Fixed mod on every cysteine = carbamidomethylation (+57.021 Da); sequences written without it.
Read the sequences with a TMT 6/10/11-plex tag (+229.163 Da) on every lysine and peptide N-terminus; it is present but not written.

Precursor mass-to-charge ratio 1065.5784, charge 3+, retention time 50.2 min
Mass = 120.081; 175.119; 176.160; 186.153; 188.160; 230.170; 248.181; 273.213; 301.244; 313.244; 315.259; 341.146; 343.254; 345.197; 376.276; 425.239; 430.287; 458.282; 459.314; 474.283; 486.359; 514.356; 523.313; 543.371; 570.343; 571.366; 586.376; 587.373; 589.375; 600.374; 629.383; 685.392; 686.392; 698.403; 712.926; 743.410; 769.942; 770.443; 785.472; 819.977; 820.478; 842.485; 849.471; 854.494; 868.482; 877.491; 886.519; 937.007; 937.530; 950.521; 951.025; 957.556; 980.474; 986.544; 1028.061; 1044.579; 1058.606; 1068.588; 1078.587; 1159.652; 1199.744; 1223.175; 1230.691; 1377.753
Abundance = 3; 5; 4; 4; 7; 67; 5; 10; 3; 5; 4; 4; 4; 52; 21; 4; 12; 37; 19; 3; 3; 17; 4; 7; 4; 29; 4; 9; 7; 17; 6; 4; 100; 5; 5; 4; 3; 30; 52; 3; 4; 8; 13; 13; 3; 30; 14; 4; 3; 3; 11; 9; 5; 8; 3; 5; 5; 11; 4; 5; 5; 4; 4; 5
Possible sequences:
- DLLN(deam)GVKPQDVDFATTATPTQM(ox)K (0.99)
Chemical formula: C132[13C]12H235N30[15N]3O45S | Error: -0.5 ppm | Intensity explained: 84% | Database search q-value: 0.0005 | From protein: CCA tRNA nucleotidyltransferase 1, mitochondrial (Trnt1, Q8K1J6) | Protein's organism: Mus musculus | Precursor neutral mass: 3193.713 Da | Residues whose order the peaks leave open: P8-Q9, T15-A17, P19-Q21
Peak identities:
y1: 376.276
y2: 523.313
y5: 849.471
y5^2: 425.239
y6: 950.521
b1: 345.197
b2: 458.282
b3: 571.366
b4: 686.392
b5: 743.410
b6: 842.485
b7: 1199.744
b7^2: 600.374
b9^2: 712.926
b10^2: 770.443
b11^2: 819.977
b12^2: 877.491
b13^2: 951.025
b14^2: 986.544
y2-64: 459.314
y3-64: 587.373
y5-64: 785.472
y6-64: 886.519
y7-64: 957.556
y8-64: 1058.606
y9-64: 1159.652
y10-64: 1230.691
y11-64: 1377.753
b12-18^2: 868.482
b15-18^2: 1028.061
b16-18^2: 1078.587
a2: 430.287
a3: 543.371
internal PQD: 341.146
internal GVK: 514.356
internal N(deam)GVK: 629.383
internal KPQD: 698.403
Imm-F: 120.081
cleaved tag: 230.170
b11^2 iso1: 820.478

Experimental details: The biological source of the sample is Mus musculus. Experimental condition: strain: C57BL/6 background; material: tibialis anterior muscle; health: mixed: healthy and Duchenne muscular dystrophy models; multiplexed genotypes: wild type, mdx, mdx52 (3 mice each); fraction: IEF fraction 14. The digestion used trypsin. How were the spectra acquired? On Q Exactive, using HCD.